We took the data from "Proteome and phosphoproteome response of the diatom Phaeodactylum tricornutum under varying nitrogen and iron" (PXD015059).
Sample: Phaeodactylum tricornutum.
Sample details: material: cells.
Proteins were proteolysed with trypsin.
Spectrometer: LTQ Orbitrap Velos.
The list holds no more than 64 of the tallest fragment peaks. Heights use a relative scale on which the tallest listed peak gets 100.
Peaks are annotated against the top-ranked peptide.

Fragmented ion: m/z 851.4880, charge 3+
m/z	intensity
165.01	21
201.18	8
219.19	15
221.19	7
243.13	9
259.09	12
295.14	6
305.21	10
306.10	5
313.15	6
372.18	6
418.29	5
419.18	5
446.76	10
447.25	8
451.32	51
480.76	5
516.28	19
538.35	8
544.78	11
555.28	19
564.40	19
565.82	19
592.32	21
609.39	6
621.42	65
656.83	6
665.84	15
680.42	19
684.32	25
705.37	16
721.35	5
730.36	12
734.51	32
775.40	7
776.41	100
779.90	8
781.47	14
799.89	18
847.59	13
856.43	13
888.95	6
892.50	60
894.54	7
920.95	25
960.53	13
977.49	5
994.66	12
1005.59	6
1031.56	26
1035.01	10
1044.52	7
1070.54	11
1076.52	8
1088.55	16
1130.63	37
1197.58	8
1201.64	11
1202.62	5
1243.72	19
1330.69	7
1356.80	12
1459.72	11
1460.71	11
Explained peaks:
m/z 451.32: y1
m/z 564.40: y2
m/z 621.42: y3
m/z 734.51: y4
m/z 847.59: y5
m/z 994.66: y6
m/z 705.37: b4
m/z 776.41: b5
m/z 1088.55: b9
m/z 1201.64: b10
m/z 1330.69: b11
m/z 1459.72: b12
m/z 1070.54: b9-H2O
m/z 313.15: int PGGT
m/z 372.18: int LEE
m/z 555.28: int PGGTLE
m/z 305.21: tag ion
Sequences that fit:
1. [iTRAQ8plex]-EGDVAPGGTLEEVFLIGLK[iTRAQ8plex], almost certain
PTMs: an iTRAQ 8-plex tag on the N-terminus and an iTRAQ 8-plex tag on K19 | Monoisotopic mass: 2551.4359 Da | Precursor error: +2.5 ppm | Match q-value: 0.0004 | Protein: Damage-specific DNA binding protein 1 (DDB1, B7G6V5) | Protein positions: 517-535 | Organism: Phaeodactylum tricornutum | Measured neutral mass: 2551.442 Da | Stretches of unproven order: E1-V4, P6-T9